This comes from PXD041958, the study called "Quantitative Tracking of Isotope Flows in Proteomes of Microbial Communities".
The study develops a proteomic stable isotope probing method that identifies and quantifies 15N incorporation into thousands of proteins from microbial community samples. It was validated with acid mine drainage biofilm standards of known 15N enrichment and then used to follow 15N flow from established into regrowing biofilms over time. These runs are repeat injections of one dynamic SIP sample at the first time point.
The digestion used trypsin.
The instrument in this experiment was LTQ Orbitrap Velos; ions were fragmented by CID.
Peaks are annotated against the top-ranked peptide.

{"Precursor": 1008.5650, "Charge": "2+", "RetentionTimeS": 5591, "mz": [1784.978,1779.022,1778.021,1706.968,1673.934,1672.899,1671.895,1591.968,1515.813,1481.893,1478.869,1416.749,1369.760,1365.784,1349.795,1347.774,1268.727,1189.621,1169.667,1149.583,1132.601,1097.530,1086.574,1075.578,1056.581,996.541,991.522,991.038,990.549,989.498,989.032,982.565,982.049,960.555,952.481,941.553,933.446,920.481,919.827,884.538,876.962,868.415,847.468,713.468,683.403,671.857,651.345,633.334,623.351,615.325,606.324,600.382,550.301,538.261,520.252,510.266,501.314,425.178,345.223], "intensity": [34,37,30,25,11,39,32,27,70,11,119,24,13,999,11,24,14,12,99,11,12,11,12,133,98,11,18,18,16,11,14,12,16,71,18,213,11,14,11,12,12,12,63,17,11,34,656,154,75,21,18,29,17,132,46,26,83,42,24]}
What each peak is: {"y(3)": 345.223, "b(4)": 425.178, "y(5)": 501.314, "a(5)": 510.266, "b(5)-H2O": 520.252, "b(5)": 538.261, "y(6)": 600.382, "a(6)": 623.351, "b(6)-H2O": 633.334, "b(6)": 651.345, "y(14) 2+": 683.403, "y(7)": 713.468, "b(8)": 847.468, "y(9)": 884.538, "y(10)": 941.553, "b(9)": 960.555, "y(11)": 1056.581, "b(10)": 1075.578, "b(11)": 1132.601, "y(12)": 1169.667, "b(12)": 1189.621, "y(13)": 1268.727, "y(14)-H2O": 1347.774, "y(14)": 1365.784, "b(14)": 1416.749, "y(15)": 1478.869, "b(15)": 1515.813, "b(17)": 1671.895, "b(17) isotope": 1672.899, "y(17)": 1706.968, "y(18)": 1778.021, "y(18) isotope": 1779.022, "b(18)": 1784.978}
Candidates, best first:
  THADLLPVLDGGNLVGVIGR (confidence 0.99)
Formula: C89H150N26O27; Error: -0.5 ppm; Share of listed intensity explained: 90%; Cleavages seen: 16 of 19; Neutral mass: 2015.115 Da; Order not fixed by the main ion series: T1-H2, G16-V17, G19-R20